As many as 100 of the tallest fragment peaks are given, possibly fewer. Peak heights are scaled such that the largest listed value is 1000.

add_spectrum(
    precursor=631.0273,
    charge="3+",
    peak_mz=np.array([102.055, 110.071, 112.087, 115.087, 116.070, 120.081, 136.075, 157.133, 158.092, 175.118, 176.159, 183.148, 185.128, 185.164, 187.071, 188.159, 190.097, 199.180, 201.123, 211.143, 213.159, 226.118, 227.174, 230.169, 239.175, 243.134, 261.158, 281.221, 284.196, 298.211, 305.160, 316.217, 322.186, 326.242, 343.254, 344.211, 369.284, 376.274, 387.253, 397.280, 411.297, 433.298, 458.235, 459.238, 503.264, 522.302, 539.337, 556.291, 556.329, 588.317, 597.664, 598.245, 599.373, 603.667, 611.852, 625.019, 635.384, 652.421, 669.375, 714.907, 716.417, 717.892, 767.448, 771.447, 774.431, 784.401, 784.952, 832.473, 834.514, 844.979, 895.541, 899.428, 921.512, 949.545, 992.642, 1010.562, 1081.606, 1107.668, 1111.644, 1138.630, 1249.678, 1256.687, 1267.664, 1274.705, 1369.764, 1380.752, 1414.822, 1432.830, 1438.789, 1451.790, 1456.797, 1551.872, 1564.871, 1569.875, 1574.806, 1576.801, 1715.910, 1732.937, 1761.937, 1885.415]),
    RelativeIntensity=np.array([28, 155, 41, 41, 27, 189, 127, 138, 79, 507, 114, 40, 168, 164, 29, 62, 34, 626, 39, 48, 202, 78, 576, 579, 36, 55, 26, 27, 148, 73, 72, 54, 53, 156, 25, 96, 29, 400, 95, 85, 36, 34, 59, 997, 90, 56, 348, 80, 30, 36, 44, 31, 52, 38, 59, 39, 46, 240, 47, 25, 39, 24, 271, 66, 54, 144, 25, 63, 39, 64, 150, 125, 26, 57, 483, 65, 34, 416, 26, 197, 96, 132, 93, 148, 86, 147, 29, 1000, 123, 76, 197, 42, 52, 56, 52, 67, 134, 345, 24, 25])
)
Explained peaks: 175.118 = y1, 322.186 = y2, 522.302 = y4, 635.384 = y5, 992.642 = y6, 1107.668 = y7, 611.852 = y8++, 1432.830 = y10, 774.431 = y11++, 344.211 = b1, 459.238 = b2, 556.291 = b3, 669.375 = b4, 784.401 = b5, 899.428 = b6, 1256.687 = b7, 1369.764 = b8, 1456.797 = b9, 1569.875 = b10, 158.092 = y1-NH3, 305.160 = y2-NH3, 1414.822 = y10-H2O, 1438.789 = b9-H2O, 1551.872 = b10-H2O, 316.217 = a1, 625.019 = p-H2O+++, 588.317 = internal-DDK(tmt), 112.087 = immonium R-NH3, 120.081 = immonium F, 230.169 = whole tag
Proposed peptide: (tmt)-NDPIDDK(tmt)LSLFR
Confidence in the match: 0.99
Could also be: -
Mods: a TMT 6/10/11-plex tag on the N-terminus and a TMT 6/10/11-plex tag on K7
Elemental formula: C79[13C]8H141N19[15N]2O25
Matched intensity: 45%
Backbone bonds with an ion: 11 of 11
Taxon: Nematostella vectensis
Observed mass: 1890.060 Da

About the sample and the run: Source organism: Nematostella vectensis. Recorded for this sample: material: decellularized mesoglea (extracellular matrix). The digesting enzyme was trypsin. Data acquired on Q Exactive.